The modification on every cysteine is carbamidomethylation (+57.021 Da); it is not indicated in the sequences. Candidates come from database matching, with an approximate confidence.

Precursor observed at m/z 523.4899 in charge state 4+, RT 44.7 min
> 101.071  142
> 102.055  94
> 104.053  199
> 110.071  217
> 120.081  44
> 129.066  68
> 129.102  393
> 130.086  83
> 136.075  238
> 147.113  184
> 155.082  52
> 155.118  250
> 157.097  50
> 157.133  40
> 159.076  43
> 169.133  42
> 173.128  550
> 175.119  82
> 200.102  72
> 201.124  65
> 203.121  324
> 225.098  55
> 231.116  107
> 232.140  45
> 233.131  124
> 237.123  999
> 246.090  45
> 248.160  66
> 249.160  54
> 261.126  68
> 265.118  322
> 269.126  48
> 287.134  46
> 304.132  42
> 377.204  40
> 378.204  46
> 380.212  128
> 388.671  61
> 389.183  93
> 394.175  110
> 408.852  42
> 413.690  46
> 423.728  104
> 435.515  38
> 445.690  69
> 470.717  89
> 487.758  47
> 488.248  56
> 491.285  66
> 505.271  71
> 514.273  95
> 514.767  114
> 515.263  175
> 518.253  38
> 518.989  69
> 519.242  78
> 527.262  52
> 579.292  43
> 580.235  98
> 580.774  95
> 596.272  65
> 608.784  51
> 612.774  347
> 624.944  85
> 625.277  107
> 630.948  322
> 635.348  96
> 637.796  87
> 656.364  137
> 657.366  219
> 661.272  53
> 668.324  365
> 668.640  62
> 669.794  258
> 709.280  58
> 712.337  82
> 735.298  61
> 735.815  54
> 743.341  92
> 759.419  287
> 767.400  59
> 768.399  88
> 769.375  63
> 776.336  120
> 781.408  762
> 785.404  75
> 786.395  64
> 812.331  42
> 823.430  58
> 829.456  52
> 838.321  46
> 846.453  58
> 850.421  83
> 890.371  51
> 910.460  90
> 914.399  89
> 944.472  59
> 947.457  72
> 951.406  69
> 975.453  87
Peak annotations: 102.055 imm(E) | 104.053 imm(M) | 110.071 imm(H) | 129.102 y1-H2O | 130.086 y1-NH3 | 147.113 y1 | 173.128 a2 | 201.124 b2 | 394.175 y3 | 518.989 precursor-H2O⁴⁺ | 519.242 precursor-H2O⁴⁺+i | 580.235 y5 | 608.784 y10²⁺ | 630.948 y15³⁺ | 668.640 y16³⁺ | 709.280 y6 | 838.321 y7 | 951.406 y8
Candidate sequences:
1. SIEREEMHKLEEGESCK, 99%
Calculated monoisotopic mass: 2089.9409 Da
Precursor error: -4.9 ppm
Matched intensity: 23%
Bonds covered: 9 of 16
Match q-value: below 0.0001
Observed mass: 2089.930 Da
Residues whose order the peaks leave open: E3-M7, H8-K9, G13-E14, S15-C16
Apparently also in the isolation window: TYLYQETK (2+), giving 248.160 y2 | 265.118 b2 | 377.204 y3 | 378.204 b3 | 668.324 y5 | 781.408 y6 | 944.472 y7

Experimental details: Protein cleavage by trypsin. Recorded with HCD fragmentation (instrument: Orbitrap Exploris 480).